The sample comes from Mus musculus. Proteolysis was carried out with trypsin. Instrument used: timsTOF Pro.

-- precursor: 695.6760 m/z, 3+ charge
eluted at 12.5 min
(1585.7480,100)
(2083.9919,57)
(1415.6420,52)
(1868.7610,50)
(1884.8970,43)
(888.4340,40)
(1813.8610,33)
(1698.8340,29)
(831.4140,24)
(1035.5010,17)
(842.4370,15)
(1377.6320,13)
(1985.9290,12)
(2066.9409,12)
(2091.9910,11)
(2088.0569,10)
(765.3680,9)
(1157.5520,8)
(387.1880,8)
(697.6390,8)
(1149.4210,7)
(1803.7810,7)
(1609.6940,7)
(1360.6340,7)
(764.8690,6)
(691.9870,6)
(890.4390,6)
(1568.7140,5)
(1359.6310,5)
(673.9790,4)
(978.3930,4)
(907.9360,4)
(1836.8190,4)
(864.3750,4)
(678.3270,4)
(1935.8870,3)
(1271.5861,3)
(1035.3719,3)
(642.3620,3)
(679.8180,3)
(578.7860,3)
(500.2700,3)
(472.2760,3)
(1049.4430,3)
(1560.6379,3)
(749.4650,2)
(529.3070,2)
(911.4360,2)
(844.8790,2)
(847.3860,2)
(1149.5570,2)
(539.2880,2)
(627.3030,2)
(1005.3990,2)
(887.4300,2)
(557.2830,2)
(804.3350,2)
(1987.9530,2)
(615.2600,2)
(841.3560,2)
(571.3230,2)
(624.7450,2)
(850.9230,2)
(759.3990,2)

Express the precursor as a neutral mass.
Result 2084.006 Da; calc: (m/z − 1.00728) × 3.

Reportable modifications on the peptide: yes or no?
Yes, the peptide has carbamidomethylation on C13.

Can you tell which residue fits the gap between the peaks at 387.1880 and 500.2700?
A residue mass of 113.0841, that of leucine or isoleucine (L/I), matches the observed gap of 113.0820.

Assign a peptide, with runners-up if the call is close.
1) VTADIGLGSDSVC[+57.0215]ARPSSHR, 0.99

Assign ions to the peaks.
578.7860: y10++; 1271.5861: y11 +D; 679.8180: y12++ +S; 1415.6420: y13 +G; 764.8690: y14++ +L; 1585.7480: y15 +G; 1698.8340: y16 +I; 1813.8610: y17 +D; 1884.8970: y18 +A; 1985.9290: y19 +T; 387.1880: b4; 500.2700: b5 +I; 887.4300: b18++; 1568.7140: y15-NH3; 539.2880: b6-H2O; 911.4360: b10-H2O; 472.2760: a5; 765.3680: y14++ isotope

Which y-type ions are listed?
y10, y11, y12, y13, y14, y15, y16, y17, y18 and y19.